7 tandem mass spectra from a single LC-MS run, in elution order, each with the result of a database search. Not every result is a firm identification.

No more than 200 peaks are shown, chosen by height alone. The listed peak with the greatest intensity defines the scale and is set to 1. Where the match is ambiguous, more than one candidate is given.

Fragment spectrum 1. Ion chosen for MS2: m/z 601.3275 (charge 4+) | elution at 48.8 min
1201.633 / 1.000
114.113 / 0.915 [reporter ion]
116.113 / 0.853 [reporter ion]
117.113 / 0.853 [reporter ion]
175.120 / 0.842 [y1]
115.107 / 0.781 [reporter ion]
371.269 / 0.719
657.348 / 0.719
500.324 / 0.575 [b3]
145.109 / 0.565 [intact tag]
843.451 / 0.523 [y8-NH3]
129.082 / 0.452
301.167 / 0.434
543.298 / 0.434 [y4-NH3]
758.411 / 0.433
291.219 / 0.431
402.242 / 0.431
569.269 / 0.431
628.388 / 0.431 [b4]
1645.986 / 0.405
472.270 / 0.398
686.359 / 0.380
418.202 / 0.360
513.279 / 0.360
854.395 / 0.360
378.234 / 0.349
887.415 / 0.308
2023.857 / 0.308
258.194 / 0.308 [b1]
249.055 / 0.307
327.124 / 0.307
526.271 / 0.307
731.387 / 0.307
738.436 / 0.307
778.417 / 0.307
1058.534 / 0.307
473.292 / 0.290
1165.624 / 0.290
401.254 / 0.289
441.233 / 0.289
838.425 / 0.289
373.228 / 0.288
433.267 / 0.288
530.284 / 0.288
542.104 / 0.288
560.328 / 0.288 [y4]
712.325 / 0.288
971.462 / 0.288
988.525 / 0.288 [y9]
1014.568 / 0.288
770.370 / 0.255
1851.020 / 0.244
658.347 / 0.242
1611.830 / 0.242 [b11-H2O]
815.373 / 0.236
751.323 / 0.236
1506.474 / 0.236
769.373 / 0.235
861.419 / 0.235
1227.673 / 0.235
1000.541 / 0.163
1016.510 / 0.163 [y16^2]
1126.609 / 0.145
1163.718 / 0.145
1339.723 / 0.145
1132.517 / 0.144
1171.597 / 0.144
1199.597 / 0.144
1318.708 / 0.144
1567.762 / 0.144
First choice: [+144.1021]-LLEQEQEK[+144.1021]QQSAAAQTRR
How sure: 0.90
Error: -4.5 ppm; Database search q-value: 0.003

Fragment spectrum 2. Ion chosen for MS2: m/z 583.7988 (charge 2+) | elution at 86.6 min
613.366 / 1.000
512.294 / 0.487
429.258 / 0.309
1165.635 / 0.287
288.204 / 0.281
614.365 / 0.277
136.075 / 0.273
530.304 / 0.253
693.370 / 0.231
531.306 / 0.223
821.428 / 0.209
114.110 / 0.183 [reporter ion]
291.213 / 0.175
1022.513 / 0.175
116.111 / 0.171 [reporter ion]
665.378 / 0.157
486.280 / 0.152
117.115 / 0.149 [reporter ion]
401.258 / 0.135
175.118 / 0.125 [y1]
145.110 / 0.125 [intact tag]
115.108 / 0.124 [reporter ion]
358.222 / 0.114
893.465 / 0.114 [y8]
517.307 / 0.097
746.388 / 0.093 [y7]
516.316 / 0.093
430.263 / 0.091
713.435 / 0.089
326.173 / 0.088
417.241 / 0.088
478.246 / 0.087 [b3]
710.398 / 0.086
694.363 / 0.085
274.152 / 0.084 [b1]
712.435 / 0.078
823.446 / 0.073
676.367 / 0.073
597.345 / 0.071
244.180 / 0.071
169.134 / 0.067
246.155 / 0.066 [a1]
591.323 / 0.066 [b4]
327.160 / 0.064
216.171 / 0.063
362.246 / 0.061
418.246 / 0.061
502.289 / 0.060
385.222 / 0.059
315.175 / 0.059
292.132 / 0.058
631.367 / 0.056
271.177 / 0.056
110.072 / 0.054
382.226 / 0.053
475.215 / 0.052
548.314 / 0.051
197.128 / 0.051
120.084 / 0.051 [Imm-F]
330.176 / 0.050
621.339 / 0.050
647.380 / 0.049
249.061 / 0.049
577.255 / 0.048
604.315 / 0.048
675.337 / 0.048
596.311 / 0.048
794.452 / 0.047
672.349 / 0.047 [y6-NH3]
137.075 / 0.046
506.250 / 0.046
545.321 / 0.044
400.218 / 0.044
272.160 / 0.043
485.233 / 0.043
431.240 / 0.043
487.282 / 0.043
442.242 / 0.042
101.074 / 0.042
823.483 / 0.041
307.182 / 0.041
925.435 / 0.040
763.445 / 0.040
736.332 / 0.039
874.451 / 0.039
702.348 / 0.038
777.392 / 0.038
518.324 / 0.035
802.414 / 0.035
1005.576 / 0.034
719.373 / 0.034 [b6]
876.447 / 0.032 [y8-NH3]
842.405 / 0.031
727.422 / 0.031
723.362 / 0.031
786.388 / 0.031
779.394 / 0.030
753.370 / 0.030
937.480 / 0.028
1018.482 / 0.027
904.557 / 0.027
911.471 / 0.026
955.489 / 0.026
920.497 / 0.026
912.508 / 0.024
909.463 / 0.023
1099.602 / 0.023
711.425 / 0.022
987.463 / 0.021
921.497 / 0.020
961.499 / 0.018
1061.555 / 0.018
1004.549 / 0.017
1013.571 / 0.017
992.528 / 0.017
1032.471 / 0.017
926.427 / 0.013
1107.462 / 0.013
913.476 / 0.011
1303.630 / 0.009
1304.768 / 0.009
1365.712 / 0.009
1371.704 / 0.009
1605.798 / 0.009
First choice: [+144.1021]-EFGLAGWSR
How sure: 0.65

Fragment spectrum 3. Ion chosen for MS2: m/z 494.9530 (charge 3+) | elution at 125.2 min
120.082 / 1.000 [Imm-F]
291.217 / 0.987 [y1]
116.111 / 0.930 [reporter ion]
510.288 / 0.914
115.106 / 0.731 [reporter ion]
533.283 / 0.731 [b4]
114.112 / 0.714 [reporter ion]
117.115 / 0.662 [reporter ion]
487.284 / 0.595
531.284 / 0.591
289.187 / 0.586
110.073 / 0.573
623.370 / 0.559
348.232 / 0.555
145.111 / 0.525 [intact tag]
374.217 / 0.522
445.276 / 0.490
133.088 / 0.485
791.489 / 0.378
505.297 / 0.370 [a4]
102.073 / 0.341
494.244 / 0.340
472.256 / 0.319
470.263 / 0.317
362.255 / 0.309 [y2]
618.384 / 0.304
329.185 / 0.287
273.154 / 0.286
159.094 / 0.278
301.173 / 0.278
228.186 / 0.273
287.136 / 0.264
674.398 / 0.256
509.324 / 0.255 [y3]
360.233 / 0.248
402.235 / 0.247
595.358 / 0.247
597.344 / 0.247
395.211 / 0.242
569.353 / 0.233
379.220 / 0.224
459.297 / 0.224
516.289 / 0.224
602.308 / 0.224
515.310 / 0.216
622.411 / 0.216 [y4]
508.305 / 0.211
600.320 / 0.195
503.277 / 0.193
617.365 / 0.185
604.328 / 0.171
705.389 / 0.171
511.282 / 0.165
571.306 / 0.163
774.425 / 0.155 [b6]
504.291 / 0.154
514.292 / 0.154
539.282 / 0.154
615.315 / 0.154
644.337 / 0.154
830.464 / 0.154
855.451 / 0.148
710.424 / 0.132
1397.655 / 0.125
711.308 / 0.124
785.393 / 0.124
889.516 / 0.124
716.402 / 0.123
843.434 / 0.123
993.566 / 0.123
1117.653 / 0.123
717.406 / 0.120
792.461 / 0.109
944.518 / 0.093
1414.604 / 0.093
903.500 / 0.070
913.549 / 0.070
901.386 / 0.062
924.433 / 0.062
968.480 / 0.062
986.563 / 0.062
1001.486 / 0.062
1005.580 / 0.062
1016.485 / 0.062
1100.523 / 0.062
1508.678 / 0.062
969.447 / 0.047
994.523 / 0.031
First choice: [+144.1021]-GSPFLQSLFAK[+144.1021]
How sure: 0.85
Error: -7.7 ppm; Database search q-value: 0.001

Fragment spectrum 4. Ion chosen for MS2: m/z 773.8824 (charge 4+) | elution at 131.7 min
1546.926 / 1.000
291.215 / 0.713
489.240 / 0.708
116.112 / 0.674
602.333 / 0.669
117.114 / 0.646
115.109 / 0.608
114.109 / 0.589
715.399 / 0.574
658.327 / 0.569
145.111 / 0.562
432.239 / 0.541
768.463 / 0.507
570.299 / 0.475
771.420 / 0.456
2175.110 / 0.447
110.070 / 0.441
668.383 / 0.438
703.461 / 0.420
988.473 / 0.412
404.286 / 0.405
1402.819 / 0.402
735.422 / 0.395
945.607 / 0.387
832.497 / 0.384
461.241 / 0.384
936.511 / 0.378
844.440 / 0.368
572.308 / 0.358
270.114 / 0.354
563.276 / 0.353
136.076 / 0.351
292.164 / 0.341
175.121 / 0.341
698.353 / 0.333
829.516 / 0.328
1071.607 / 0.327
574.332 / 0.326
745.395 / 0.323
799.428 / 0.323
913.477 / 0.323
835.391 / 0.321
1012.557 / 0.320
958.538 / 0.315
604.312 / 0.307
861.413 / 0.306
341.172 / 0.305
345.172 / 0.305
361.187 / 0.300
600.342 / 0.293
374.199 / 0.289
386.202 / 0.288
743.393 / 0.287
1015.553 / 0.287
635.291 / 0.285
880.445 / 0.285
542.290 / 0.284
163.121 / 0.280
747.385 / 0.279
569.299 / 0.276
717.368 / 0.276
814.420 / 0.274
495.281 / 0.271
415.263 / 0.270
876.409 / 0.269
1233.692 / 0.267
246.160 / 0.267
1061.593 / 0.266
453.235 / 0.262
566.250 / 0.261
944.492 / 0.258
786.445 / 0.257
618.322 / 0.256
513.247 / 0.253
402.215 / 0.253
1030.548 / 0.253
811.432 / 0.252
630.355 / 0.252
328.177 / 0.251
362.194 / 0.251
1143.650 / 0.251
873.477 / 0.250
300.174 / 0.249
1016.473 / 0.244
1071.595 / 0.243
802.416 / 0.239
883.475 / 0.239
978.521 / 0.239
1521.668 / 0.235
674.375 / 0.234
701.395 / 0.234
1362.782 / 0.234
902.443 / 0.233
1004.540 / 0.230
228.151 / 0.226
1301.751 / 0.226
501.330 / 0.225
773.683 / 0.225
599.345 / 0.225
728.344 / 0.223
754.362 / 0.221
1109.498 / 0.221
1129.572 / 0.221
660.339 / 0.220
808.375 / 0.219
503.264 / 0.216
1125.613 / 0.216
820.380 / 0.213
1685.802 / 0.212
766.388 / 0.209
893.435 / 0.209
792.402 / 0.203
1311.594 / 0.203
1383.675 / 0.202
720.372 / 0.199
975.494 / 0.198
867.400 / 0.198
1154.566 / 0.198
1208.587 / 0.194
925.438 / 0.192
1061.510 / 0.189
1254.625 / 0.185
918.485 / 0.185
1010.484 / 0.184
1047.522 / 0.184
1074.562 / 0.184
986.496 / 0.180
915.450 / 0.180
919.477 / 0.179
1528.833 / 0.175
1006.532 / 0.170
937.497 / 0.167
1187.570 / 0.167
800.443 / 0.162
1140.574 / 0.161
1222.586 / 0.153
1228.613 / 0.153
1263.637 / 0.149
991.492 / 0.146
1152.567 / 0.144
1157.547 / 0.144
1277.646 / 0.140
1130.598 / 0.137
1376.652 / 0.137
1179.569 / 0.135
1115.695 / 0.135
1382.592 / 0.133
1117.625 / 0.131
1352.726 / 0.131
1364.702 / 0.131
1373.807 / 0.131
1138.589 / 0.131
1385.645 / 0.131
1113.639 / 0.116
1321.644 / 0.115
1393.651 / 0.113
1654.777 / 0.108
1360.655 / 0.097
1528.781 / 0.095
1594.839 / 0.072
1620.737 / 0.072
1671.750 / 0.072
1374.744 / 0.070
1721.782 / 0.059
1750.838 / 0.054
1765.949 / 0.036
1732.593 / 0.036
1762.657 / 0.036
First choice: unknown

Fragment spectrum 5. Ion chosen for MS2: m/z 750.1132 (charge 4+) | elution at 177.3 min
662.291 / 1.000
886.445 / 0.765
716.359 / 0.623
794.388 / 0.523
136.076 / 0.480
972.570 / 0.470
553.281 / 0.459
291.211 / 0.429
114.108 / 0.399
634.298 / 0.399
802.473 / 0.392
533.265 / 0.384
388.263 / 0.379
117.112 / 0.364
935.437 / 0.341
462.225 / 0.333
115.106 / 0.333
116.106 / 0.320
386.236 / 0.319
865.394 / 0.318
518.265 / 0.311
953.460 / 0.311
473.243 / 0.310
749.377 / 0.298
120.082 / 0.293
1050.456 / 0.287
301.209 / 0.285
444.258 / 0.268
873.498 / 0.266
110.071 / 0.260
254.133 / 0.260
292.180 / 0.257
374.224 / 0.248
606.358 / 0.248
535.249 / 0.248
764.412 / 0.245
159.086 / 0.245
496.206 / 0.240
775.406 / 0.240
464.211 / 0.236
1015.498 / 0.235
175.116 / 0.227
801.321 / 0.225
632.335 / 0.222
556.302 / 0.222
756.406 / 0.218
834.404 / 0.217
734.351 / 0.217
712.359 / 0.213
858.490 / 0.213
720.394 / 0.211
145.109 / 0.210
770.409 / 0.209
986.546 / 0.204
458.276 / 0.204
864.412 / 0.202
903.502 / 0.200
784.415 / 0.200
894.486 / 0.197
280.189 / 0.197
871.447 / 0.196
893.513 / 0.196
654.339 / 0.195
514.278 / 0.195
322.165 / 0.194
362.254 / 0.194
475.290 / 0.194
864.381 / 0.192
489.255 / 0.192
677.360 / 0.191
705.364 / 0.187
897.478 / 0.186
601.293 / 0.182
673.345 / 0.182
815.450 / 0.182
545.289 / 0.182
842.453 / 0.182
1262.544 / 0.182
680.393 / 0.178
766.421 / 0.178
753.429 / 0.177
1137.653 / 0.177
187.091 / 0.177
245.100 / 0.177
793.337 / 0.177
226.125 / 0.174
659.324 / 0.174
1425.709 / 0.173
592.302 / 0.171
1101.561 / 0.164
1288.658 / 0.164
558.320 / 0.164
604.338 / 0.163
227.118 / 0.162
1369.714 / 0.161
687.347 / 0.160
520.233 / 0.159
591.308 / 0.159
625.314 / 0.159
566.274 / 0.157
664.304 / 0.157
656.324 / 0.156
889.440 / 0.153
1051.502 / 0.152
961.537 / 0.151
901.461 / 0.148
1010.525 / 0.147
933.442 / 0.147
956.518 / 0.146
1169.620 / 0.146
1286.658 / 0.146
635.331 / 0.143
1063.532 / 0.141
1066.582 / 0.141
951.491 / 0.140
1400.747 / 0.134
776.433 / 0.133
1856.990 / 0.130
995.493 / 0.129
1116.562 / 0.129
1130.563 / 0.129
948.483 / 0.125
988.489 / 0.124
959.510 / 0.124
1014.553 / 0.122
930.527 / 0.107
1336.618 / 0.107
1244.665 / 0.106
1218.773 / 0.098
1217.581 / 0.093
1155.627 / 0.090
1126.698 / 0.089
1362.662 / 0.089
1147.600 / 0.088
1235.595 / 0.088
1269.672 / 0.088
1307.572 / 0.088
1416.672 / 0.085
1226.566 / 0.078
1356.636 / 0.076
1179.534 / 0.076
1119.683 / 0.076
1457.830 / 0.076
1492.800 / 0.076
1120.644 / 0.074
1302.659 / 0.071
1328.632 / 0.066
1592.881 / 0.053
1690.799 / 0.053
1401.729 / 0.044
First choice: no peptide assigned

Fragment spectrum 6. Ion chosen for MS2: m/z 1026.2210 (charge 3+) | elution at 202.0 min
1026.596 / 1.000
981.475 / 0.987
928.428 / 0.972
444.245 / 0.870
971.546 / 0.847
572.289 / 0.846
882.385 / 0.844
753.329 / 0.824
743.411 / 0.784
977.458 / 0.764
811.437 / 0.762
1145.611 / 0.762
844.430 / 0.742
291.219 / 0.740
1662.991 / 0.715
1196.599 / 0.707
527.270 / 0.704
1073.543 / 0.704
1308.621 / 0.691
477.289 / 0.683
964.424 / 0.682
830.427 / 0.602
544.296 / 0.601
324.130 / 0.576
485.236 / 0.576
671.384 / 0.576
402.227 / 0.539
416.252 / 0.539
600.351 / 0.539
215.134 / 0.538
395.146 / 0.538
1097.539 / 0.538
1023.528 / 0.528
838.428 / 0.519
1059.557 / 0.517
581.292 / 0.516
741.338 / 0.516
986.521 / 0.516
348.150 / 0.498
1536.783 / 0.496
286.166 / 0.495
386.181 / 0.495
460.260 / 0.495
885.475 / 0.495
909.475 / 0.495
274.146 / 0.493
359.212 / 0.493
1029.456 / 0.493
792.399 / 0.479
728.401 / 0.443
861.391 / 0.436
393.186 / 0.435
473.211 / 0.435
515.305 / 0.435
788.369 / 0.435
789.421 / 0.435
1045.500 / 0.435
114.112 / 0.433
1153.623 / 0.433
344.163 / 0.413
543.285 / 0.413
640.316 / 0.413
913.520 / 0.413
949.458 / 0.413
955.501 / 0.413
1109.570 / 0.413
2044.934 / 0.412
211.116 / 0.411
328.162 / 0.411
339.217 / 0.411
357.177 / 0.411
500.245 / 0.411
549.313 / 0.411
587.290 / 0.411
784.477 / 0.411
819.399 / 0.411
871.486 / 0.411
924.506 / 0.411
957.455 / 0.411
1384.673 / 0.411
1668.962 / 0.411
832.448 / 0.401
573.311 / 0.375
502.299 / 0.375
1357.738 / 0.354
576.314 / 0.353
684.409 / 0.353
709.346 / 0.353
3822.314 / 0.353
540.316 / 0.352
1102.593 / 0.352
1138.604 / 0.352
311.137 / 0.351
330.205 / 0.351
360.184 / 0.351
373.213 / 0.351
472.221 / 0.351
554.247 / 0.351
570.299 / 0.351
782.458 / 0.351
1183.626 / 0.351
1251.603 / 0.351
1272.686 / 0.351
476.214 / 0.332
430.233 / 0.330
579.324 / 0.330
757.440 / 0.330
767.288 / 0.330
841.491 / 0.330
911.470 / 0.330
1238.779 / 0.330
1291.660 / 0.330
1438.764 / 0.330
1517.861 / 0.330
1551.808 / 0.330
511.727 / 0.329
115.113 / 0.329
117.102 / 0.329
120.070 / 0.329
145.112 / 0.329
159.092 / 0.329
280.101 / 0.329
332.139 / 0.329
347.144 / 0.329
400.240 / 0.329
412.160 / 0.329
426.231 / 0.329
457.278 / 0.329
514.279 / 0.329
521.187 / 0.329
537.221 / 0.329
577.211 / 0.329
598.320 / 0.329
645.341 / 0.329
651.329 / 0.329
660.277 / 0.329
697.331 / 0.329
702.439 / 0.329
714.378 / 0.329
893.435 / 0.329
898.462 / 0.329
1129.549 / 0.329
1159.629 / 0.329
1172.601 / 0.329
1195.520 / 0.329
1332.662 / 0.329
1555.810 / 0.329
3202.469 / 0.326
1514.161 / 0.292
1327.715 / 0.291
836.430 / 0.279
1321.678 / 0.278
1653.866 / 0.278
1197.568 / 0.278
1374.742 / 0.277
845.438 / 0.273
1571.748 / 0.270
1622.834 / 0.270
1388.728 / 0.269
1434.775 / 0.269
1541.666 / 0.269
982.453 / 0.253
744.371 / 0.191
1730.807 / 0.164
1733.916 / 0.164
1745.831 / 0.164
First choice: no peptide assigned

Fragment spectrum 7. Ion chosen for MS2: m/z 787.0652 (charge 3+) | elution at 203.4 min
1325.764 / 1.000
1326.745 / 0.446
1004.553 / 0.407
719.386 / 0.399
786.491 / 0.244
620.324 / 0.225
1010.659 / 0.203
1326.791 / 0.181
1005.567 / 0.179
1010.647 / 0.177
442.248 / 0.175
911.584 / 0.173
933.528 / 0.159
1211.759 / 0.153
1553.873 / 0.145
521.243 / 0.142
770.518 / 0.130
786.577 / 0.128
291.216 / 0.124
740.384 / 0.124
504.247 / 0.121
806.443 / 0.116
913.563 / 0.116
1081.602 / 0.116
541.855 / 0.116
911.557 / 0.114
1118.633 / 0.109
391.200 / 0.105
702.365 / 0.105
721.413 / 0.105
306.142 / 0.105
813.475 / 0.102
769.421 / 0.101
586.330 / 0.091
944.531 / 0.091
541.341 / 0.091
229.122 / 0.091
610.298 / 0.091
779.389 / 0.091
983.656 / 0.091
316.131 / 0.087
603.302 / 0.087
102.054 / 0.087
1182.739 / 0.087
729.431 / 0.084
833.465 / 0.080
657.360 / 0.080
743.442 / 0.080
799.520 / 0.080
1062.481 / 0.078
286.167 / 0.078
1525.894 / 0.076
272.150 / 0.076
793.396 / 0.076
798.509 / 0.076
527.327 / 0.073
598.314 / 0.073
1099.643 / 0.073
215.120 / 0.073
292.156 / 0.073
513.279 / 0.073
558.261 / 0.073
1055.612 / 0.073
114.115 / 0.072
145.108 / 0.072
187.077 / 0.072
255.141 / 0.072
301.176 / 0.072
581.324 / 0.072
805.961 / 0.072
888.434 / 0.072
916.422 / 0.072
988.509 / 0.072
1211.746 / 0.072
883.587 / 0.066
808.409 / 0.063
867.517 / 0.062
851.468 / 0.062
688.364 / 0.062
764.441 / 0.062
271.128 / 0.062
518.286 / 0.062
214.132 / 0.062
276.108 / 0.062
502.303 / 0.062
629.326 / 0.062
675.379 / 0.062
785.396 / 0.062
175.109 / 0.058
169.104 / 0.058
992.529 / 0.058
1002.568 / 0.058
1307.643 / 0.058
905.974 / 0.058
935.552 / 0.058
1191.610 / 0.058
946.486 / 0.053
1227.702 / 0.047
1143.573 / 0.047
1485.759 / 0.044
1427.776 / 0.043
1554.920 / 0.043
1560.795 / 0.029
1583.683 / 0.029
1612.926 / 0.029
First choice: no peptide assigned

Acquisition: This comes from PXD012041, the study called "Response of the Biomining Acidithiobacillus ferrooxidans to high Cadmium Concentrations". Origin (species): Acidithiobacillus ferrooxidans ATCC 53993. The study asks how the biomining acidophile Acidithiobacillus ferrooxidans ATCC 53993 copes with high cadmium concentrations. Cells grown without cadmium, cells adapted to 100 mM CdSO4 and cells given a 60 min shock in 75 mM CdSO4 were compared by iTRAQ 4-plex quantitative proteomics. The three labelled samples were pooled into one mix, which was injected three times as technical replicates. Conditions of this sample: strain: ATCC 53993; material: cells; itraq mix: control (114), adapted to 100 mM CdSO4 (115), 60 min shock in 75 mM CdSO4 (116). The protease used was trypsin. Acquisition was done on TripleTOF 5600.